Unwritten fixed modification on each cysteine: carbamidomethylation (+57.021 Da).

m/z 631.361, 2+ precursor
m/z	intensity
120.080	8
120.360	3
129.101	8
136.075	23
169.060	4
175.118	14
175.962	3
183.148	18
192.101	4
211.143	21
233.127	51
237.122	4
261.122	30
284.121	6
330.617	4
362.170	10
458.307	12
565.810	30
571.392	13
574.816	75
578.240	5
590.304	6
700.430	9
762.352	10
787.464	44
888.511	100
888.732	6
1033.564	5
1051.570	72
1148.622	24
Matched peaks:
  888.511 y8
  574.816 y10^2
  1051.570 y9
  233.127 internal PY-CO
  787.464 y7
  565.810 y10-H2O^2
  261.122 internal PY
  1148.622 y10
  136.075 Imm-Y
  211.143 b2
  183.148 a2
  175.118 y1
  571.392 y5
  458.307 y4
  362.170 internal PYT
  700.430 y6
  1033.564 y9-H2O
  578.240 internal PYTSE
Interpretation: IPYTSEIALVR
Confidence in the match: 0.99
Also possible: n/a
Modified residues: none | Molecular formula: C58H96N14O17 | Calculated monoisotopic mass: 1260.7078 Da | Explained intensity: 89% | Bonds covered: 8 of 10 | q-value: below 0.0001 | Protein match: DNA-directed RNA polymerase I subunit RPA2 homolog (rpoa-2, Q27493) | Organism: Caenorhabditis elegans | Neutral mass: 1260.707 Da | Order not shown by the fragments: A8-V10

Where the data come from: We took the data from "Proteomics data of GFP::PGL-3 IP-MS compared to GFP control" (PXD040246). Origin (species): Caenorhabditis elegans. Sample conditions: material: embryos; treatment: heat stress (26 °C); extract: GFP-Trap immunoprecipitation. For digestion, trypsin was used. MS instrument: Orbitrap Exploris 480 | fragmentation: HCD.